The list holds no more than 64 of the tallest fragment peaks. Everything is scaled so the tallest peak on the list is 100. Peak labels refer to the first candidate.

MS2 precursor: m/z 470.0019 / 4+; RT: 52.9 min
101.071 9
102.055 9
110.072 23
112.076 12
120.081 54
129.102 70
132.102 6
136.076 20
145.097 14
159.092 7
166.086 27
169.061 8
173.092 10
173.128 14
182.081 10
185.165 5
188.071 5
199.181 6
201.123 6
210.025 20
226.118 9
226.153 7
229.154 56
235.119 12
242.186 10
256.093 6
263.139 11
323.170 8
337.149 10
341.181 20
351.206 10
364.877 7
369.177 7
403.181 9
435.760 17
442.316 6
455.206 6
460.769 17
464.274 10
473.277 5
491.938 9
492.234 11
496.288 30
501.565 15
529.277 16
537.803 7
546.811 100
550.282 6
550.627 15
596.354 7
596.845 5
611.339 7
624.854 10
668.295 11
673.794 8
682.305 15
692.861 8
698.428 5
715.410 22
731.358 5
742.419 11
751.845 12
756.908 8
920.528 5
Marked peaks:
- 166.086: y1
- 351.206: y3
- 920.528: y8
- 460.769: y8++
- 496.288: y9++
- 546.811: y10++
- 364.877: y10+++
- 596.354: y11++
- 624.854: y12++
- 537.803: y10-H2O++
- 169.061: b2-H2O
- 256.093: b3-H2O
- 369.177: b4-H2O
- 668.295: b7-H2O
- 102.055: a1
- 101.071: Imm-Q
- 120.081: Imm-F
Top candidate: EGSLQNGVTAADRVKKGF - 0.90
Monoisotopic mass: 1875.9803 Da; Error: -0.9 ppm; Share of listed intensity explained: 35%; Cleavages seen: 7 of 17; From protein: Regulator of nonsense transcripts 1 (UPF1, Q92900); Residues: 729-746; Species: Homo sapiens

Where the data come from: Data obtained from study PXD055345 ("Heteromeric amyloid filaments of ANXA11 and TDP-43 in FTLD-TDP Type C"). The specimen is from Homo sapiens. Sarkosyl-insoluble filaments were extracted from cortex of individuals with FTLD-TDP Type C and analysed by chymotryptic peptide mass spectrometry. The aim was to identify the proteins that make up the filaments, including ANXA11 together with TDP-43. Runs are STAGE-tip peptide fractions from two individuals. Sample conditions: material: prefrontal cortex, sarkosyl-insoluble filament extract; clinical group: FTLD-TDP type C; extract: sarkosyl-insoluble, chymotrypsin digest; fraction: 4. Proteins were cut into peptides with chymotrypsin. The instrument in this experiment was Q Exactive Plus; ions were fragmented by HCD.